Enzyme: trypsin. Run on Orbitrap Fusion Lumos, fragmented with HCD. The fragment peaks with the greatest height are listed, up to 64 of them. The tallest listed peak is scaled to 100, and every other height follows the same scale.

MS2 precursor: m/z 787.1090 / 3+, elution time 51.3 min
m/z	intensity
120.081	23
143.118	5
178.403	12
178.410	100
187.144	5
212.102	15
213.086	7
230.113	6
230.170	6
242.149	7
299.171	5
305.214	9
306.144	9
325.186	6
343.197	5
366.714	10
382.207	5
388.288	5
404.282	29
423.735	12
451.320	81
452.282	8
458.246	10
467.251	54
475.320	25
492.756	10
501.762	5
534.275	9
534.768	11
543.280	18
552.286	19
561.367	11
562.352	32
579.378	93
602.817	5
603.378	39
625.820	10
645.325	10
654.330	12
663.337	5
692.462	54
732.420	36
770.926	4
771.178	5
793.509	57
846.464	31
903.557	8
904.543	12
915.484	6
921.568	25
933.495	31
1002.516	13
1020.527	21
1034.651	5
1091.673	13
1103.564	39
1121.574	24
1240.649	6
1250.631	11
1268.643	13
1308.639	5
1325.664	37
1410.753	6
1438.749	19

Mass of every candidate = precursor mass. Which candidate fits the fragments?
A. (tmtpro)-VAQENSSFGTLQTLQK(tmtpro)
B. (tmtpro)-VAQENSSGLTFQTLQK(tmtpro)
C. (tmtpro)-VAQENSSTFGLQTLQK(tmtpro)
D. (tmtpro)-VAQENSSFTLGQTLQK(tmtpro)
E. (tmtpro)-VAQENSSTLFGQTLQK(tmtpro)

C
Ion types: b and y; matched: 15 for A, 13 for B, 18 for C, 15 for D and 14 for E.

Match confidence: 0.99
Marked peaks: 451.320 is y1 +K(tmtpro) | 579.378 is y2 +Q | 692.462 is y3 +L | 793.509 is y4 +T | 921.568 is y5 +Q | 1034.651 is y6 +L | 1091.673 is y7 +G | 404.282 is b1 +(tmtpro)-V | 475.320 is b2 +A | 603.378 is b3 +Q | 732.420 is b4 +E | 846.464 is b5 +N | 933.495 is b6 +S | 1020.527 is b7 +S | 1121.574 is b8 +T | 1268.643 is b9 +F | 1325.664 is b10 +G | 1438.749 is b11 +L | 561.367 is y2-H2O | 562.352 is y2-NH3 | 903.557 is y5-H2O | 904.543 is y5-NH3 | 452.282 is y5-H2O++ | 915.484 is b6-H2O | 1002.516 is b7-H2O | 1103.564 is b8-H2O | 1250.631 is b9-H2O | 1308.639 is b10-NH3 | 1240.649 is a9 | 1410.753 is a11 | 212.102 is int. QT-H2O | 230.113 is int. QT | 242.149 is int. LQ | 299.171 is int. GLQ | 306.144 is int. TFG | 325.186 is int. LQT-H2O | 343.197 is int. LQT | 120.081 is F immonium | 305.214 is cleaved tag